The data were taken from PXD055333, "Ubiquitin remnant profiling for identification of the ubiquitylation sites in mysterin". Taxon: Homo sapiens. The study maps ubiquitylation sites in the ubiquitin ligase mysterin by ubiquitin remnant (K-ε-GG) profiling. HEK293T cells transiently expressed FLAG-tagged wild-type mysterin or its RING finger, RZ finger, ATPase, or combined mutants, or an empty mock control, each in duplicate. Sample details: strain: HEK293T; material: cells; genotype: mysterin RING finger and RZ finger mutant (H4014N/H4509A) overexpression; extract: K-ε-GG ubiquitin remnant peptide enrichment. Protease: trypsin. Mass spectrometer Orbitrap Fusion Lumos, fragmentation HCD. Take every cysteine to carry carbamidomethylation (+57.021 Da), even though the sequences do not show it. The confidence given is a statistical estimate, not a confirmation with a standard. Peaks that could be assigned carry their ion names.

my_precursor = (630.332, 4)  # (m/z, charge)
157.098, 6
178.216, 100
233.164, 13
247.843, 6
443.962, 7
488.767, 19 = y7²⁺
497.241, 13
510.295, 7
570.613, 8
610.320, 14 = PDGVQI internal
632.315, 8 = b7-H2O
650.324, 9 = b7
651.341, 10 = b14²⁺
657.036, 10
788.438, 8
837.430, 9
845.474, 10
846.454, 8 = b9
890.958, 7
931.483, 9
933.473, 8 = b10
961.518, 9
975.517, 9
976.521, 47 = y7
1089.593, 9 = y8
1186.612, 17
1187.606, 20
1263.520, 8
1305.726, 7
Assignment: GIPHSASPVSPDGVQIPLK[+114.0429]EYGR
Reliability: 0.90
Formula: C111H176N32O35; Monoisotopic mass: 2517.2976 Da; Bonds covered: 6 of 22; From protein: Inactive rhomboid protein 2 (RHBDF2, Q6PJF5); Position in protein: 319-341; Protein's organism: Homo sapiens; Neutral mass: 2517.299 Da; Stretches of unproven order: G1-S7, P8-V9, P11-V14, P17-R23